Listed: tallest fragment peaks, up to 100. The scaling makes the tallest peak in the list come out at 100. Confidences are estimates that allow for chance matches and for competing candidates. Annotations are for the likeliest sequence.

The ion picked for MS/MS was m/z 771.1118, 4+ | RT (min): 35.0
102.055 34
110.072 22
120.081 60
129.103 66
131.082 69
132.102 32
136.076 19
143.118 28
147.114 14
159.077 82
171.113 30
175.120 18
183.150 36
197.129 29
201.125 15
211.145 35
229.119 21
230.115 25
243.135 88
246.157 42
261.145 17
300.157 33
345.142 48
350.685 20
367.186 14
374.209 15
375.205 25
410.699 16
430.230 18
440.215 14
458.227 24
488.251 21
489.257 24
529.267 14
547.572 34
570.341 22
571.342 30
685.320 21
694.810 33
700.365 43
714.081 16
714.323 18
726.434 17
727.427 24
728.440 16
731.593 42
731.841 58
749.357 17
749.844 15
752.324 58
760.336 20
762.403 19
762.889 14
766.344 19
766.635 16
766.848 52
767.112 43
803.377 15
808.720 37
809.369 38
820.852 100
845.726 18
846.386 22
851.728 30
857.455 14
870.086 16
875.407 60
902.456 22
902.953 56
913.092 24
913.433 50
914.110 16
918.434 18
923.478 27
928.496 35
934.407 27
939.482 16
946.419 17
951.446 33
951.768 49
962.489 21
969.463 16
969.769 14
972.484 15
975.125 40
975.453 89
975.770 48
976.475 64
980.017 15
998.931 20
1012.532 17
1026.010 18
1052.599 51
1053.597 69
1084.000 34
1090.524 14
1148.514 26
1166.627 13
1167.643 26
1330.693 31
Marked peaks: none made
ID: unassigned
Measured neutral mass: 3080.418 Da

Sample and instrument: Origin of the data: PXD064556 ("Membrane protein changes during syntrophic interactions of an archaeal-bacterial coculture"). The study's record names Nitratidesulfovibrio vulgaris str. Hildenborough and Methanococcus maripaludis S2. Conditions of this sample: treatment: monoculture; material: whole cells; medium: CCMA medium, anaerobic, 37 °C; time: stationary phase. Proteins were proteolysed with trypsin. These are HCD spectra acquired on Orbitrap Exploris 480.